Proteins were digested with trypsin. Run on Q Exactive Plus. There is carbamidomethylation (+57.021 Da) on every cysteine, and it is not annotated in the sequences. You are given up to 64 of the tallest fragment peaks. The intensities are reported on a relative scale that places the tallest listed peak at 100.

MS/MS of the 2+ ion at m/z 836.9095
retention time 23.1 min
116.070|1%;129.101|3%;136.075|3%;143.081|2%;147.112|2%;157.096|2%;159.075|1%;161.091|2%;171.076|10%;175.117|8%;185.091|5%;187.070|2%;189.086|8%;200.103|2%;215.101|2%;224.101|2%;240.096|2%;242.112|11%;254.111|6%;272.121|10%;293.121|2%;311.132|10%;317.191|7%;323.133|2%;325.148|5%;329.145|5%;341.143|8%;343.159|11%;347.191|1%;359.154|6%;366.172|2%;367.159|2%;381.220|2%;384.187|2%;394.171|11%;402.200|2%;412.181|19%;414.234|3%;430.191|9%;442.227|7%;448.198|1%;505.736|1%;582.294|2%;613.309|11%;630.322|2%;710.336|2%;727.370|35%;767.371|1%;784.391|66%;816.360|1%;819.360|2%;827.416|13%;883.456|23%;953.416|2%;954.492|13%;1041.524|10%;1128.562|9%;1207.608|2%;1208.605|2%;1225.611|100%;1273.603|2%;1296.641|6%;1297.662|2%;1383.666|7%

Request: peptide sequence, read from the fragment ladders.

Charge 2+ and m/z 836.9095 put the neutral mass of the precursor at 1671.804 Da.

y series, reading in from the C-terminus, initial value water plus a proton (19.018):
y1 175.117: +156.099 = R
y3 317.191: +142.074 = a gap consistent with A + A
y? 630.322: +313.131 = a gap, left open
y? 727.370: +97.048 = P
y? 784.391: +57.021 = G
y? 883.456: +99.065 = V
y? 954.492: +71.036 = A
y? 1041.524: +87.032 = S
y? 1128.562: +87.038 = S
y? 1225.611: +97.049 = P
y? 1296.641: +71.030 = A
y? 1383.666: +87.025 = S
From the end of the y ladder to the whole peptide (MH+): 289.15 = a gap, left open

The b series is read from the N-terminus and starts from a proton (1.007):
b2 189.086: +188.079 = a gap that fits G + M, or S + T (order open)
b? 448.198: +259.112 = a gap that fits C(+57.02) + V, or M + Q (order open)

Between the cleavages of b 189.086 and y 1383.666, by the precursor mass: 101.07 = T

Putting the steps together: <gap 188.079>TSAPSSAVGP<gap 313.131><gap 142.074>R. This is not a full sequence.

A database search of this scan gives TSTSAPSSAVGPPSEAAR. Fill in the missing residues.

188.079: TS, 188.080 by calculation
313.131: PSE, 313.127 by calculation
142.074: AA, 142.074 by calculation
Whole peptide: calculated 1671.806 Da, measured 1671.804.

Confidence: firm, 99%
Assigned peaks:
1225.611: y13
784.391: y8
727.370: y7
883.456: y9
954.492: y10
343.159: internal SAPS
613.309: y13++
1041.524: y11
272.121: b3-H2O
171.076: b2-H2O
430.191: b5-H2O
1128.562: y12
175.117: y1
189.086: b2
442.227: y9++
1383.666: y15
317.191: y3
1296.641: y14
359.154: b4-H2O
185.091: internal PS
129.101: internal VG-CO
143.081: internal AA
157.096: internal VG
1208.605: y13-H2O isotope
161.091: a2
1207.608: y13-H2O
630.322: y6
710.336: y7-NH3
159.075: internal SA
767.371: y8-NH3
448.198: b5